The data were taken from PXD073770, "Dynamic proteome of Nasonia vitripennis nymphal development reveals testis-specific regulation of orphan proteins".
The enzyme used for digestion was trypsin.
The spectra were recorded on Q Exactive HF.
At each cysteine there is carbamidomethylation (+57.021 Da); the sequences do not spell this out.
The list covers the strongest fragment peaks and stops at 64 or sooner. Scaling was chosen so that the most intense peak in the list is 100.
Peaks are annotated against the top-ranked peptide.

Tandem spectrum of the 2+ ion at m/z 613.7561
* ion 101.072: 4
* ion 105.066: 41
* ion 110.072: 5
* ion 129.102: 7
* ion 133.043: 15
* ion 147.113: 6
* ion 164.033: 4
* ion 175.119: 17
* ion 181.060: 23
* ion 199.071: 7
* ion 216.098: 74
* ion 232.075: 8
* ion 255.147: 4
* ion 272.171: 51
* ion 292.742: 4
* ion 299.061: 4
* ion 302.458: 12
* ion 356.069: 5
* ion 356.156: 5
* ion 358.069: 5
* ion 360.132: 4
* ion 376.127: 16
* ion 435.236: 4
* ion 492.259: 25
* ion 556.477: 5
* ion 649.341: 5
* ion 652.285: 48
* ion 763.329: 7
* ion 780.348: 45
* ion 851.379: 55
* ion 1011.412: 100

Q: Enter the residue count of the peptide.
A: Length: 10 residues.

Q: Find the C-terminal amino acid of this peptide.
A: Arginine, written R.

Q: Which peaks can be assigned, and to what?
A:
- y1+, 175.119
- y2+, 272.171
- y3+, 435.236
- y4+, 492.259
- y5+, 652.285
- y6+, 780.348
- y7+, 851.379
- y8+, 1011.412
- b2+, 216.098
- b3+, 376.127
- y2-NH3+, 255.147
- y6-NH3+, 763.329
- b2-NH3+, 199.071
- int(CA), 232.075
- int(QCA), 360.132
- Imm-Q, 101.072
- Imm-C(cam), 133.043

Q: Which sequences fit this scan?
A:
- SQCAQCGYPR (prob. 0.99)

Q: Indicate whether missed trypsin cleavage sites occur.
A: None.

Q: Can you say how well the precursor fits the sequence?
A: That is an error of +0.7 ppm, since the calculated m/z is 613.7557.

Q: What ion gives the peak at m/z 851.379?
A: m/z 851.379 is assigned as y7+, that is, the last 7 residues (AQCGYPR), charge 1+.